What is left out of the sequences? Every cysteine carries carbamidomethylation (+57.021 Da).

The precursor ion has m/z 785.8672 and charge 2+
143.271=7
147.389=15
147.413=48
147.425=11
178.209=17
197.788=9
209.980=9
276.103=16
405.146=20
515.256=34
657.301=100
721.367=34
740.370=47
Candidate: M(+15.99)QELGQQPQPGADR
Match confidence: 90%
Alternative assignments: none close
Chemical formula: C63H103N21O24S
Error: -0.5 ppm
Explained intensity: 32%
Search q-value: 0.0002
Peak assignments: b2 276.103 | b3 405.146 | y5 515.256 | y7 740.370

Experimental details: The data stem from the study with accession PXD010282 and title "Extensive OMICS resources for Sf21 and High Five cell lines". Species in the dataset: Spodoptera frugiperda and Trichoplusia ni. Sample details: strain: High Five; material: cells; extract: tryptic peptides, high pH reversed-phase prefractionated; method: MaxQuant Andromeda peak list, HCD FTMS. The digesting enzyme was trypsin. Peaks come from MaxQuant's processed lists, in which most multiply charged fragments are given as 1+.